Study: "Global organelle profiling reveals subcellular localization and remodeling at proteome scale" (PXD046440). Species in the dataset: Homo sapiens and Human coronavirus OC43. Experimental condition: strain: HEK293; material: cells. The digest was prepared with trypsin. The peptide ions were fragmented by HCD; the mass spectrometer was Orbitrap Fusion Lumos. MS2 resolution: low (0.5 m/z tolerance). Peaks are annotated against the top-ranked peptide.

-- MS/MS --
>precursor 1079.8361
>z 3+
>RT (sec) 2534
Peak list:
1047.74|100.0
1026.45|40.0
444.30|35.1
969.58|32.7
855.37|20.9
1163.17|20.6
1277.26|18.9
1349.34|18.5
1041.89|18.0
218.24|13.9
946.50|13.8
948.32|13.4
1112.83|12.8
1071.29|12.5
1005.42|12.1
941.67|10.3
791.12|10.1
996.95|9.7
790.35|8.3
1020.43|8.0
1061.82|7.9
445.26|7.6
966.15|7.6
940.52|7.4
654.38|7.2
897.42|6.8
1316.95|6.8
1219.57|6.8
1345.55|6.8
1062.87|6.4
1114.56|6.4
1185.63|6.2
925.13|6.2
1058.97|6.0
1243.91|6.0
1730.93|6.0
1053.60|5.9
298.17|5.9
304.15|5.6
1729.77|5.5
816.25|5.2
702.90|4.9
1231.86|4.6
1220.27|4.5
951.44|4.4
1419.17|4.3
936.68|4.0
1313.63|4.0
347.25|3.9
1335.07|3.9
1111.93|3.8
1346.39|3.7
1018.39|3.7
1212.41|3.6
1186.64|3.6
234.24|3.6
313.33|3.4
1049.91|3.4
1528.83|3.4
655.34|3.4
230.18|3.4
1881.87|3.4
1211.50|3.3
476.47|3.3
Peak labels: 218.24: y2 +AK; 347.25: y3 +E; 444.30: y4 +P; 654.38: y6 +PL; 790.35: y14^2+; 855.37: y15^2+ +E; 1005.42: y18^2+ +QGD; 1061.82: y19^2+ +I; 1345.55: y24^2+; 946.50: y25^3+ +M[+15.9949]; 1020.43: b18^2+; 304.15: b3-H3PO4; 816.25: b7-H3PO4; 1018.39: b9-H3PO4; 1211.50: b10-H2O; 948.32: b17-NH3^2+; 1049.91: b19-H3PO4^2+; 1243.91: b22-H3PO4^2+; 969.58: y26-H2O^3+ or y26-NH3^3+; 445.26: y4 M+1; 655.34: y6 M+1
Call: S[+79.9663]FSM[+15.9949]HDLTTIQGDEPVGQRPYQPLPEAK (probable, 85%) or SFS[+79.9663]M[+15.9949]HDLTTIQGDEPVGQRPYQPLPEAK (unlikely, 15%)
Localization is not certain.
Elemental formula: C138H214N37O49PS
Calculated mass: 3236.4849 Da
Share of listed intensity explained: 34%
Cleavages seen: 11 of 27
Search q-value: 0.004
Protein's organism: Homo sapiens
Neutral mass: 3236.486 Da
Order not shown by the fragments: S1-S3, H5-T9, Q11-D13, P15-Q18, R19-Q22, P23-L24, A27-K28